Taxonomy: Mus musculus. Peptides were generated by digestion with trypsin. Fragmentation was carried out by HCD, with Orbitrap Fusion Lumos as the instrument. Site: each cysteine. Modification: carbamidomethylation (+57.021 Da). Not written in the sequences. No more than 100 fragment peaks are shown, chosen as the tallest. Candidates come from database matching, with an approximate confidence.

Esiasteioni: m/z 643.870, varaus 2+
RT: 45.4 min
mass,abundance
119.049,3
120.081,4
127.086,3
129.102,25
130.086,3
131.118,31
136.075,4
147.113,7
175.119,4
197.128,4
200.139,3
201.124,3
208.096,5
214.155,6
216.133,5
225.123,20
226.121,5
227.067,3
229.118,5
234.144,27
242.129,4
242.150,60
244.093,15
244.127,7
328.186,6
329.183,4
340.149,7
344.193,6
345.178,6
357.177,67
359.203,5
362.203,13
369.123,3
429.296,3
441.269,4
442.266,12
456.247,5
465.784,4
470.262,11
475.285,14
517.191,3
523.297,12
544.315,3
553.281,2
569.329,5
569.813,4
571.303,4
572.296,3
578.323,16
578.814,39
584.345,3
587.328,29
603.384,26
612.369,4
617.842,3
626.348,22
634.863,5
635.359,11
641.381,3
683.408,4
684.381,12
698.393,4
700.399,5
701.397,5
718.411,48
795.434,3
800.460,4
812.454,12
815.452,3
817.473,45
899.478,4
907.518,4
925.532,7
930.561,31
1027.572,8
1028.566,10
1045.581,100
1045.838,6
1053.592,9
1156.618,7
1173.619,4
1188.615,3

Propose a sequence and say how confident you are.
* LQDLVDKLQSK | confident

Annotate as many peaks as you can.
y_9 = 1045.58; b_3 = 357.18; b_2 = 242.15; y_6 = 718.41; y_7 = 817.47; y_10-NH3++ = 578.81; y_8 = 930.56; y_10++ = 587.33; y_2 = 234.14; y_5 = 603.38; y_1-H2O = 129.10; b_2-NH3 = 225.12; y_10-H2O++ = 578.32; internal QD = 244.09; y_4 = 475.29; y_3 = 362.20; a_4 = 442.27; y_9++ = 523.30; b_7 = 812.45; precursor-NH3++ = 635.36; b_4 = 470.26; y_9-NH3 = 1028.57; b_9 = 1053.59; y_9-H2O = 1027.57; y_10-NH3 = 1156.62; y_1 = 147.11; b_3-NH3 = 340.15; internal DK = 244.13; b_8 = 925.53; y_3-H2O = 344.19; internal DLV = 328.19; a_2 = 214.16; y_3-NH3 = 345.18; internal DL = 229.12; precursor-H2O++ = 634.86; b_5 = 569.33; internal QDLV = 456.25; y_2-H2O = 216.13; y_6-H2O = 700.40; b_8-H2O = 907.52; y_8++ = 465.78; y_7-NH3 = 800.46; a_3 = 329.18; y_1-NH3 = 130.09; b_7-NH3 = 795.43; internal DL-CO = 201.12